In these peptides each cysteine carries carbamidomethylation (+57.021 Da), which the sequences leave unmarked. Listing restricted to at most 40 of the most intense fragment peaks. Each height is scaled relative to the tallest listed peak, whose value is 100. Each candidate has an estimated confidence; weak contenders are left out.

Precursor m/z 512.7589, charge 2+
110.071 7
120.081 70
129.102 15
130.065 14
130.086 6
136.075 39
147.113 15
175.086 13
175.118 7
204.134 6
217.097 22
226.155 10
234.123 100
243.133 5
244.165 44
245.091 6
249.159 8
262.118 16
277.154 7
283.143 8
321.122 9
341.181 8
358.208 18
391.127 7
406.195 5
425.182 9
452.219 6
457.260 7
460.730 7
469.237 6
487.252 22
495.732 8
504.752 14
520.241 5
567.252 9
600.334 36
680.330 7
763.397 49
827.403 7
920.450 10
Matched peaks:
y1 +K	147.113
y2 +P	244.165
y3 +N	358.208
y4 +E	487.252
y5 +L	600.334
y6 +Y	763.397
b2 +NF	262.118
b3 +Y	425.182
y1-H2O	129.102
y1-NH3	130.086
y2-H2O	226.155
y3-NH3	341.181
y4-H2O	469.237
b2-NH3	245.091
a2	234.123
internal-LE	243.133
internal-YL-CO	249.159
internal-YL	277.154
internal-YLE	406.195
internal-YLEN	520.241
immonium F	120.081
immonium Y	136.075
First choice: NFYLENPK
Assignment confidence: almost certain
Chemical formula: C48H69N11O14
Error: +0.7 ppm
Share of listed intensity explained: 75%
Cleavages seen: 6 of 7
Measured neutral mass: 1023.503 Da
Residues the ladder does not order: N1-F2

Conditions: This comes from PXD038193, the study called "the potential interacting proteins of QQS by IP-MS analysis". Source species: Arabidopsis thaliana. The protease here was trypsin. Instrument = LTQ; fragmentation = HCD.